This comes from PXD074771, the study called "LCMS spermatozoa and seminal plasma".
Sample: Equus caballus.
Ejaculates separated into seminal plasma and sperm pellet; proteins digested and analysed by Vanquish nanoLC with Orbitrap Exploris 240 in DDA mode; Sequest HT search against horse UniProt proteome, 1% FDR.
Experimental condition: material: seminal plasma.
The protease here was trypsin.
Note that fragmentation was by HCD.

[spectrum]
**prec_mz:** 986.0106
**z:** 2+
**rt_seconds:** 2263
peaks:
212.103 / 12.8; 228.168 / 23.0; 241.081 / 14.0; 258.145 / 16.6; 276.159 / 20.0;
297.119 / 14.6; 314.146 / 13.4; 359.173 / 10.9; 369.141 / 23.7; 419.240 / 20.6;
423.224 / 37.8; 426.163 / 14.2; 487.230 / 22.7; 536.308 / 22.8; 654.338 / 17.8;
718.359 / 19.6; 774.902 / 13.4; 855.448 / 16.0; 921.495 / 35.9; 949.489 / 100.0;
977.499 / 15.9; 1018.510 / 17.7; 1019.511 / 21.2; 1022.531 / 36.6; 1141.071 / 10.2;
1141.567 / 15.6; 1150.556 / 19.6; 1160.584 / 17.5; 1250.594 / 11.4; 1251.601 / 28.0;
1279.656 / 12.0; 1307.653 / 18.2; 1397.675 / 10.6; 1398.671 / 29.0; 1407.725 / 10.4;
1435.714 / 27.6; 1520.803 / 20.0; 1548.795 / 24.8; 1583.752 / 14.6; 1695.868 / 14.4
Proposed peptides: {"YVRPGGGYVPNFQLFEK": "strong, 90%"}
PTMs: none | Chemical formula: C94H135N23O24 | Calculated monoisotopic mass: 1970.0050 Da | Share of listed intensity explained: 63% | Backbone bonds with an ion: 7 of 16 | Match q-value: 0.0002 | Measured neutral mass: 1970.007 Da | Stretches of unproven order: Y1-R3, P4-V9, P10-N11, E16-K17
Ions assigned: y2 +EK at 276.159, y3 +F at 423.224, y4 +L at 536.308, y8 at 1022.531, b3 +YVR at 419.240, b9 at 949.489, b11 +PN at 1160.584, b12 +F at 1307.653, b13 +Q at 1435.714, b13++ at 718.359, b14 +L at 1548.795, b14++ at 774.902, b15 +F at 1695.868, y2-H2O at 258.145, a9 at 921.495, a12 at 1279.656, a13 at 1407.725, a14 at 1520.803, prec-NH3++ at 977.499, int. PN at 212.103, int. PNF at 359.173, int. PNFQ at 487.230
Probable second peptide in the scan: EEQGQFTMYTTTYELK, charge 2, m/z 984.95; its peaks: y7 at 855.448, y8 at 1018.510, y10 at 1250.594, y11 at 1397.675